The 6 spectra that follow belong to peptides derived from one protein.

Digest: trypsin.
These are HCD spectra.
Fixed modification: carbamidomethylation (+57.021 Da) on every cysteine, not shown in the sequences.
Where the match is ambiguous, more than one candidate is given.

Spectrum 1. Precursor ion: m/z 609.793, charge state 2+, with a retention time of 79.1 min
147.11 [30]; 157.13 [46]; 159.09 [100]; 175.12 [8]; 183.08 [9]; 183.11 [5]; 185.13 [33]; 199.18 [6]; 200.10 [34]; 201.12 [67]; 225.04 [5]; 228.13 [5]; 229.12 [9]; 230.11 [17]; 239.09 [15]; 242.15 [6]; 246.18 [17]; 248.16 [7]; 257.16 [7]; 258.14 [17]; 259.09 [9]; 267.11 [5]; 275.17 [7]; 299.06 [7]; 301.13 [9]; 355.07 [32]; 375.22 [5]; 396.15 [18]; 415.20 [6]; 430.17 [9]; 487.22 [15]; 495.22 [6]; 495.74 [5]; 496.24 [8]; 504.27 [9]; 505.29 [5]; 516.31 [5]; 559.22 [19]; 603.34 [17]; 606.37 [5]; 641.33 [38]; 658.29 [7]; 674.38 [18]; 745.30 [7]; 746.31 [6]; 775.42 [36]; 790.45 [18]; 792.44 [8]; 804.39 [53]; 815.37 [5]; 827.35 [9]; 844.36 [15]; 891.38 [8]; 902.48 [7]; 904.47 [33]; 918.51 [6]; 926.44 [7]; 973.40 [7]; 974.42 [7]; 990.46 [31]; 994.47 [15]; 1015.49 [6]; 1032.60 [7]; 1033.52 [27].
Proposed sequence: DLWYHEEVK [secure]
Ions assigned: 147.11 -> y1 | 159.09 -> imm W | 201.12 -> a2 | 229.12 -> b2 | 246.18 -> y2 | 375.22 -> y3 | 396.15 -> internal HEE | 415.20 -> b3 | 430.17 -> internal YHE | 495.22 -> internal HEEV | 495.74 -> y7 2+ | 504.27 -> y4 | 641.33 -> y5 | 804.39 -> y6 | 844.36 -> b6 | 973.40 -> b7 | 990.46 -> y7
Probably mixed in: ALEETASEIVR (2+), giving 175.12 -> y1 | 185.13 -> b2 | 516.31 -> y4 | 603.34 -> y5 | 674.38 -> y6 | 775.42 -> y7 | 904.47 -> y8 | 1033.52 -> y9

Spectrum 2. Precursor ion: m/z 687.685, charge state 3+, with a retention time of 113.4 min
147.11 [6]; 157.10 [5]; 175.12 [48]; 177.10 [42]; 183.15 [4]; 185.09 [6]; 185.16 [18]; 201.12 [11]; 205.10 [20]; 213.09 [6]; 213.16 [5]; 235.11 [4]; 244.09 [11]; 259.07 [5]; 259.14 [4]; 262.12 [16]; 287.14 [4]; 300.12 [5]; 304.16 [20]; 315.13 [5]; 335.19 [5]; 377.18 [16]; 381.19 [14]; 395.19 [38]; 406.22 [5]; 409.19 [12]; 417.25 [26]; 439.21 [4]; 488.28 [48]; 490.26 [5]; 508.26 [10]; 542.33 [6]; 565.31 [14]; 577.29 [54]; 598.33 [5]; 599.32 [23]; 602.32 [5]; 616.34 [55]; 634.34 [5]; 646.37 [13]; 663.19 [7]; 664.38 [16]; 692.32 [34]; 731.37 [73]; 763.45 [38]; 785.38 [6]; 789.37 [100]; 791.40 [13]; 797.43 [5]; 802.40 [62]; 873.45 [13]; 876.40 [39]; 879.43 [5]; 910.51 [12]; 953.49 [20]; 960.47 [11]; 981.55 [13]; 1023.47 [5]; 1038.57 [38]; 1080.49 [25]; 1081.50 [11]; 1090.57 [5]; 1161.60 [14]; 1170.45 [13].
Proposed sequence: IGAVHSVVFAGFSPDSISDR [secure]
Ions assigned: 157.10 -> internal SP-CO | 175.12 -> y1 | 185.09 -> internal SP | 201.12 -> internal SI | 213.09 -> internal PD | 235.11 -> internal FS | 300.12 -> internal SPD | 377.18 -> y3 | 395.19 -> y7 2+ | 490.26 -> y4 | 565.31 -> b6 | 577.29 -> y5 | 646.37 -> b7-H2O | 664.38 -> b7 | 692.32 -> y6 | 763.45 -> b8 | 789.37 -> y7 | 876.40 -> y8 | 910.51 -> b9 | 981.55 -> b10 | 1023.47 -> y9 | 1038.57 -> b11 | 1080.49 -> y10
Probably mixed in: GFGFVEM[Oxidation]SDDSAADQAIER (3+), giving 205.10 -> b2 | 262.12 -> b3 | 304.16 -> y2 | 409.19 -> b4 | 417.25 -> y3 | 488.28 -> y4 | 508.26 -> b5 | 616.34 -> y5 | 731.37 -> y6 | 802.40 -> y7 | 960.47 -> y9

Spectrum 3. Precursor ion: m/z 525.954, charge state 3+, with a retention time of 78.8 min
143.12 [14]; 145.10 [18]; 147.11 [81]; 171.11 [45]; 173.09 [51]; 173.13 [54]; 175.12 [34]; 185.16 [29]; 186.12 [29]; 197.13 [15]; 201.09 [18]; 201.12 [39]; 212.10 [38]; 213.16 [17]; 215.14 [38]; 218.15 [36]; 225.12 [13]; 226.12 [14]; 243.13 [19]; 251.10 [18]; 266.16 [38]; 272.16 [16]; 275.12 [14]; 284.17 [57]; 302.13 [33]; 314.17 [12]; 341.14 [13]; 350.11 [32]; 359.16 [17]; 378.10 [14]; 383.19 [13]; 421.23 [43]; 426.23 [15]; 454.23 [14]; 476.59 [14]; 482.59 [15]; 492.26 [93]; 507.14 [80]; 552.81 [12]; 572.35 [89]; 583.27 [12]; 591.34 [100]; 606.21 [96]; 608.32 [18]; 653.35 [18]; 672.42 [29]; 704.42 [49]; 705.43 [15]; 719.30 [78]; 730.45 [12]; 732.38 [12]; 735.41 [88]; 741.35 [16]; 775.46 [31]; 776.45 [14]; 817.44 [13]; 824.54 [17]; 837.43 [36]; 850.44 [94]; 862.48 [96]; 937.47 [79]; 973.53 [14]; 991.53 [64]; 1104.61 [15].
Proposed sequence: LGTAEIESALVAHHK [secure]
Ions assigned: 143.12 -> a2 | 147.11 -> y1 | 171.11 -> b2 | 266.16 -> y2-H2O | 272.16 -> b3 | 284.17 -> y2 | 302.13 -> internal TAE | 314.17 -> internal AEI | 359.16 -> internal GTAE | 421.23 -> y3 | 454.23 -> b5-H2O | 492.26 -> y4 | 552.81 -> y10 2+ | 591.34 -> y5 | 608.32 -> y11-H2O 2+ | 704.42 -> y6 | 775.46 -> y7 | 862.48 -> y8 | 973.53 -> y9-H2O | 991.53 -> y9 | 1104.61 -> y10

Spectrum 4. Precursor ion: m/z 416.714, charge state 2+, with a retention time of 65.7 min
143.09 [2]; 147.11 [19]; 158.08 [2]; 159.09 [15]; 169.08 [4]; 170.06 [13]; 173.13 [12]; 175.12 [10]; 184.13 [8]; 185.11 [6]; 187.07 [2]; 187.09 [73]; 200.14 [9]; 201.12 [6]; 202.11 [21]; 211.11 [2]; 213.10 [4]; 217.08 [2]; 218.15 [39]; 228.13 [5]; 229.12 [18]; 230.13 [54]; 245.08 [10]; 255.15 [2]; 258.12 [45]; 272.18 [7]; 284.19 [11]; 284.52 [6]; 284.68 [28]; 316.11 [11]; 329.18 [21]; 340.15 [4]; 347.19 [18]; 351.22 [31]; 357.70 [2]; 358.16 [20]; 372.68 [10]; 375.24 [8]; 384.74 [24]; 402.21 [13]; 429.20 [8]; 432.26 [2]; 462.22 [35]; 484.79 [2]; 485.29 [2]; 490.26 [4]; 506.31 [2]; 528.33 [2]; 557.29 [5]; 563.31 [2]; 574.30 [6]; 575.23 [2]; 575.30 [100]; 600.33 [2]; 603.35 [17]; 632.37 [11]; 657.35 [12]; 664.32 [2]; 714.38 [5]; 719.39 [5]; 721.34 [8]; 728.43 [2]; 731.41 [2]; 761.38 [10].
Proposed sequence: AWIDEAK [secure]
Ions assigned: 147.11 -> y1 | 159.09 -> imm W | 200.14 -> y2-H2O | 201.12 -> y2-NH3 | 217.08 -> internal DE-CO | 218.15 -> y2 | 229.12 -> internal ID | 230.13 -> a2 | 245.08 -> internal DE | 258.12 -> b2 | 316.11 -> internal DEA | 329.18 -> y3-H2O | 340.15 -> internal IDE-H2O | 347.19 -> y3 | 358.16 -> internal IDE | 372.68 -> y6-NH3 2+ | 429.20 -> internal IDEA | 462.22 -> y4 | 557.29 -> y5-H2O | 575.30 -> y5 | 761.38 -> y6

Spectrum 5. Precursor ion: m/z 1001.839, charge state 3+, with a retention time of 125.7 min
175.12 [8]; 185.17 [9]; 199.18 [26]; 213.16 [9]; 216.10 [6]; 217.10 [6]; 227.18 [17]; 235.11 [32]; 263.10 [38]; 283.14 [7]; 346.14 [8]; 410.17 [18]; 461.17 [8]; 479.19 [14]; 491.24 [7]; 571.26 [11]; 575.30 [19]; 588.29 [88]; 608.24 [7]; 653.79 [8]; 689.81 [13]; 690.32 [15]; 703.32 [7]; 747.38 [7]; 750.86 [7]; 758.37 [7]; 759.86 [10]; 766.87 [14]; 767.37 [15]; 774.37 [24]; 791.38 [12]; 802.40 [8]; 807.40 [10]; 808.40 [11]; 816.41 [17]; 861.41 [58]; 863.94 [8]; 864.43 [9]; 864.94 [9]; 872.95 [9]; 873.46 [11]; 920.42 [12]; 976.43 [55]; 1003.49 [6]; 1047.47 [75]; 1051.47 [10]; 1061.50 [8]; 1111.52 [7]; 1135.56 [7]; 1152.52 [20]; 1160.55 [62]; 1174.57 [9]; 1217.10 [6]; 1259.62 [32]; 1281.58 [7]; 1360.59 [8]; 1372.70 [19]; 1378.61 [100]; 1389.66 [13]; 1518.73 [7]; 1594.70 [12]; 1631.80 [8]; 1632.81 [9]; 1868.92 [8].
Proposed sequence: LLTNEGQEIHGPGEGVLVIADSWPGQMR [secure]
Ions assigned: 175.12 -> y1 | 185.17 -> internal VL-CO | 199.18 -> a2 | 213.16 -> internal VL | 216.10 -> internal TN | 227.18 -> b2 | 283.14 -> internal PGQ | 491.24 -> y4 | 588.29 -> y5 | 766.87 -> b15 2+ | 767.37 -> b15 2+ 13C | 774.37 -> y6 | 807.40 -> b16-H2O 2+ | 816.41 -> b16 2+ | 861.41 -> y7 | 863.94 -> b17-H2O 2+ | 864.43 -> b17-NH3 2+ | 872.95 -> b17 2+ | 873.46 -> b17 2+ 13C | 976.43 -> y8 | 1003.49 -> y19 2+ | 1047.47 -> y9 | 1160.55 -> y10 | 1174.57 -> b11-H2O | 1217.10 -> y23 2+ | 1259.62 -> y11 | 1372.70 -> y12 | 1631.80 -> b16 | 1632.81 -> b16 13C | 1868.92 -> y18
Probably mixed in: DFFSEPETMETDGLEEK (2+), giving 263.10 -> b2 | 410.17 -> b3 | 575.30 -> y5 | 791.38 -> y7 | 920.42 -> y8 | 1051.47 -> y9 | 1378.61 -> y12

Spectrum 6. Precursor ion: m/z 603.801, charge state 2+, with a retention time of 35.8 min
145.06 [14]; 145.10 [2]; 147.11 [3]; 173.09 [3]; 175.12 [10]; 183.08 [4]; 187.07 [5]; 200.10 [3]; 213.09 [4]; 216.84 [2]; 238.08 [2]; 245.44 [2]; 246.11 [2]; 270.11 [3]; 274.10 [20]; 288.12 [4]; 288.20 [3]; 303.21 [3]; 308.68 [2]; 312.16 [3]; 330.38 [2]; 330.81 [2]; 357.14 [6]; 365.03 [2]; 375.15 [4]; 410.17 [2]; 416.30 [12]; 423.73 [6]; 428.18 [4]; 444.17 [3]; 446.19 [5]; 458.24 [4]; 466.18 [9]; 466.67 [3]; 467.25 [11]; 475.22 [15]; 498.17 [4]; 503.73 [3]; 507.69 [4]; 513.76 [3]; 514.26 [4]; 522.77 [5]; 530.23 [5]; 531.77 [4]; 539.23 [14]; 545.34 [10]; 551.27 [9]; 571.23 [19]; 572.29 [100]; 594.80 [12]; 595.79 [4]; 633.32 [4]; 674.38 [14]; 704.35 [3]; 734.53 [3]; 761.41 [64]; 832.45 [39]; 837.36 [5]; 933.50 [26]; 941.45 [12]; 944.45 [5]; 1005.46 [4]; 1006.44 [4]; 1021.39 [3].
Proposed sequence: SGETASEELRK [secure]
Ions assigned: 145.06 -> b2 | 145.10 -> internal TA-CO | 147.11 -> y1 | 173.09 -> internal TA | 187.07 -> internal GE | 246.11 -> a3 | 270.11 -> internal GET-H2O | 274.10 -> b3 | 288.12 -> internal GET | 303.21 -> y2 | 357.14 -> b4-H2O | 375.15 -> b4 | 416.30 -> y3 | 428.18 -> b5-H2O | 446.19 -> b5 | 467.25 -> y8 2+ | 522.77 -> y9-H2O 2+ | 531.77 -> y9 2+ | 545.34 -> y4 | 551.27 -> y10-H2O 2+ | 594.80 -> parent-H2O 2+ | 674.38 -> y5 | 761.41 -> y6 | 832.45 -> y7 | 933.50 -> y8

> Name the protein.
Acetyl-coenzyme A synthetase (acsA, Q6MNF1, Bdellovibrio bacteriovorus).

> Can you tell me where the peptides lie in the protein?
AWIDEAK (16-22), IGAVHSVVFAGFSPDSISDR (154-173), DLWYHEEVK (231-239), LLTNEGQEIHGPGEGVLVIADSWPGQMR (445-472), LGTAEIESALVAHHK (524-538), SGETASEELRK (564-574).

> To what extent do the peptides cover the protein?
14% (90 of 645 residues).